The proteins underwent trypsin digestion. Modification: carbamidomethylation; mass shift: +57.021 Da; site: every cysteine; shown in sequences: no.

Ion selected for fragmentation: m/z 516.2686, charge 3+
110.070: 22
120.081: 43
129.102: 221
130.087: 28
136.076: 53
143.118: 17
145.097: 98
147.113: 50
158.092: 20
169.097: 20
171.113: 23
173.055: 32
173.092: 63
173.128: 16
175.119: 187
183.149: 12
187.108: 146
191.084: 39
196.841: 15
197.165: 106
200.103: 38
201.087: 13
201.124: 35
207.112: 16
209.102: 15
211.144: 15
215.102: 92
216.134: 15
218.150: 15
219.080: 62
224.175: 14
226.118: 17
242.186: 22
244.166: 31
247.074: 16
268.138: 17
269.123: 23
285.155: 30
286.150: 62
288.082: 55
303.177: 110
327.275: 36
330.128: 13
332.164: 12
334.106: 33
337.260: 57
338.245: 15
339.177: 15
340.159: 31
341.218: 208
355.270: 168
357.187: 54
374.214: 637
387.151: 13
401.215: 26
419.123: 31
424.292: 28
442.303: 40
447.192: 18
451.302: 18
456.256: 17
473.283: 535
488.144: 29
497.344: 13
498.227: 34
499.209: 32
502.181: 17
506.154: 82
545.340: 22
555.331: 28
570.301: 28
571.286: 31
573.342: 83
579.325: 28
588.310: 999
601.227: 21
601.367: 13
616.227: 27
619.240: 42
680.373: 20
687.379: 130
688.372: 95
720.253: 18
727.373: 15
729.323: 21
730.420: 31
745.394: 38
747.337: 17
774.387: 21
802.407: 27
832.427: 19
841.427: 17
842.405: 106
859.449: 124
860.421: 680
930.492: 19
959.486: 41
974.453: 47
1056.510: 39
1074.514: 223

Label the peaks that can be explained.
143.12 = int(VA-CO), 158.09 = y1-NH3, 171.11 = int(VA), 173.06 = int(DG), 173.13 = int(IS-CO), 175.12 = y1, 187.11 = int(DV-CO), 191.08 = int(SM-CO), 200.10 = int(AQ), 201.12 = int(IS), 215.10 = int(DV), 219.08 = int(SM), 224.18 = b2-H2O, 242.19 = b2, 247.07 = int(MD), 286.15 = y2-NH3, 288.08 = int(DGD), 303.18 = y2, 327.28 = a3, 330.13 = int(DVD), 332.16 = int(ISM), 334.11 = int(SMD), 337.26 = b3-H2O, 338.25 = b3-NH3, 355.27 = b3, 357.19 = y3-NH3, 374.21 = y3, 387.15 = int(DGDV), 419.12 = int(MDGD), 424.29 = b4-H2O, 442.30 = b4, 447.19 = int(ISMD), 456.26 = y4-NH3, 473.28 = y4, 555.33 = b5-H2O, 570.30 = y5-H2O, 571.29 = y5-NH3, 573.34 = b5, 588.31 = y5, 687.38 = y6, 688.37 = b6, 745.39 = b7, 802.41 = y7, 832.43 = a8, 842.41 = b8-H2O, 860.42 = b8, 959.49 = b9, 974.45 = y9, 1056.51 = b10-H2O, 1074.51 = b10

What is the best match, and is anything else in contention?
KIISMDGDVDVAQR [secure, 99%]

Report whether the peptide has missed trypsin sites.
After K1; 1 in total.

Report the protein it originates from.
Activator of Hsp90 ATPase AHSA1-like N-terminal domain-containing protein (SMACR_00671, A0A8S8ZWQ8), residues 44 to 57.

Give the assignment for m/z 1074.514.
m/z 1074.514 is assigned as b10, that is, the first 10 residues (KIISMDGDVD), charge 1+.